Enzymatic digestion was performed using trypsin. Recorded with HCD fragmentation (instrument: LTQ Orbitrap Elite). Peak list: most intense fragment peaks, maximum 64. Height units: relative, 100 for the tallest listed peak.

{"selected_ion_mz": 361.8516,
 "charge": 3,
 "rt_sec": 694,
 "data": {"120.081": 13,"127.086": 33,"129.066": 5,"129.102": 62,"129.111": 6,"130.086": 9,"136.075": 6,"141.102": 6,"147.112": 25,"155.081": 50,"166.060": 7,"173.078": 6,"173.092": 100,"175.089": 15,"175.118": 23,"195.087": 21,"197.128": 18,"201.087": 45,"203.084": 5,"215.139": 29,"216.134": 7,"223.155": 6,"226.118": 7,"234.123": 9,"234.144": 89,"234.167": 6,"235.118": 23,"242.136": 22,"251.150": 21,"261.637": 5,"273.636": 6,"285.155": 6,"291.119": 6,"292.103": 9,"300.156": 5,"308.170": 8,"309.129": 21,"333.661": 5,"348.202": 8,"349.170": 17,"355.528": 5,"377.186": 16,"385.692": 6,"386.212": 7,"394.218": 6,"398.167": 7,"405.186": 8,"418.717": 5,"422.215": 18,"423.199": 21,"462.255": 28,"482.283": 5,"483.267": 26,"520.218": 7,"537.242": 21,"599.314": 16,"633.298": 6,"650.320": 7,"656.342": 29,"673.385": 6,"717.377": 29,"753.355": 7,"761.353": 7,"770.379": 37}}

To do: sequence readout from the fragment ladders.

The neutral mass of the precursor (m/z 361.8516, 3+) is 1082.533 Da.

The y ladder begins at 19.018 (water plus a proton) and is read from the C-terminus:
y1 147.112: +128.094 = K
y2 234.144: +87.032 = S
y3 349.170: +115.026 = D
y4 462.255: +113.085 = L/I
y5 599.314: +137.059 = H
y6 656.342: +57.028 = G
y7 770.379: +114.037 = N
What remains between the final y ion and the whole peptide (MH+)? 313.16 = a stretch that the mass alone does not identify

What the steps support is {313.16}NGHLDSK; they leave the rest open. L = Leu or Ile.

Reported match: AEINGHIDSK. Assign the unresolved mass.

313.16 Da is AEI, whose residues add up to 313.164.
Calculated mass 1082.536 Da; observed 1082.533 Da.

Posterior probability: 99%
Peak identities: 147.11 is y1, 234.14 is y2, 349.17 is y3, 175.09 is y3++, 462.26 is y4, 599.31 is y5, 300.16 is y5++, 656.34 is y6, 770.38 is y7, 385.69 is y7++, 201.09 is b2, 129.10 is y1-H2O, 130.09 is y1-NH3, 216.13 is y2-H2O, 753.36 is y7-NH3, 173.09 is a2, 195.09 is internal GH, 223.16 is internal HI-CO, 251.15 is internal HI, 285.16 is internal ING, 308.17 is internal GHI, 309.13 is internal NGH, 422.22 is internal INGH, 423.20 is internal GHID